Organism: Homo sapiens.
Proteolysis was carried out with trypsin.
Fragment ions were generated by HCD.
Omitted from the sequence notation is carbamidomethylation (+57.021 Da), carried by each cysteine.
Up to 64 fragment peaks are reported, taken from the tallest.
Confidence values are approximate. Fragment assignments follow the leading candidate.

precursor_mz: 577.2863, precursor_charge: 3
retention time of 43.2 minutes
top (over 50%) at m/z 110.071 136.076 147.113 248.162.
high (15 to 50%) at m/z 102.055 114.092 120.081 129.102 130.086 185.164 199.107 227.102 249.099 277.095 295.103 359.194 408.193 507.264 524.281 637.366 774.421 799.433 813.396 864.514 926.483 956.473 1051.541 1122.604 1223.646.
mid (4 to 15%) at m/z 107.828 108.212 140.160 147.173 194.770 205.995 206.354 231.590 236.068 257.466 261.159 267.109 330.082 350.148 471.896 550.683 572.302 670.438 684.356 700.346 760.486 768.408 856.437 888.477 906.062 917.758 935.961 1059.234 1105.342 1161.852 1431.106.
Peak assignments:
ion	m/z
imm(H)	110.071
imm(Y)	136.076
y1+	147.113
y2+	248.162
b2+	295.103
y1-H2O+	129.102
b2-H2O+	277.095
imm(F)	120.081
y1-NH3+	130.086
y6+	774.421
b3+	408.193
y4+	524.281
b4+	507.264
y3-H2O+	359.194
y5+	637.366
b8+	956.473
imm(E)	102.055
y8+	1051.541
y7+	888.477
a2+	267.109
Plausible peptides: {"[Acetyl]-DHLVTAYNHLFETK": "99%"}
Elemental formula: C79H116N20O24; Theoretical neutral mass: 1728.8471 Da; Backbone bonds with an ion: 10 of 13; Protein: Peptidyl-prolyl cis-trans isomerase FKBP3 (FKBP3, Q00688); Protein positions: 57-70; Species: Homo sapiens